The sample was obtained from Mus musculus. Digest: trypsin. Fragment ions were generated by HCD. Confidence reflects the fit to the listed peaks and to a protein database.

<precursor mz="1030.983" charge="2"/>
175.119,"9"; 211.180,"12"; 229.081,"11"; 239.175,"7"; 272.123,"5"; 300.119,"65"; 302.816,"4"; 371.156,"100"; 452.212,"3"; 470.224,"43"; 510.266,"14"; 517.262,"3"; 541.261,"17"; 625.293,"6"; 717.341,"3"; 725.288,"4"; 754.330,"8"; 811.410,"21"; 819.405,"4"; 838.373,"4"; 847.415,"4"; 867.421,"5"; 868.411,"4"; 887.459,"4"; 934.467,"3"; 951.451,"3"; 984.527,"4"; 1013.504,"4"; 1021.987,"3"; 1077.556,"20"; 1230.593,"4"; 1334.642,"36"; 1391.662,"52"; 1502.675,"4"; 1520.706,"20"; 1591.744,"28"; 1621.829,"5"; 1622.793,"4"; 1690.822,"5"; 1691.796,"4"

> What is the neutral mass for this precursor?
2059.951 Da, where the mass equals 2 times (m/z − 1.00728).

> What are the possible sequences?
(+42.01)-GEAAVAEGPC(+57.02)PLLEDSFTR
Reliability: 99%

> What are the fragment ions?
371.156: b4; 300.119: b3; 1391.662: y12; 470.224: b5; 1334.642: y11; 1591.744: y14; 1520.706: y13; 1077.556: y9; 541.261: b6; 510.266: y4; 229.081: b2; 175.119: y1; 754.330: y6; 625.293: y5; 272.123: a3; 1690.822: y15; 867.421: y7; 452.212: b5-H2O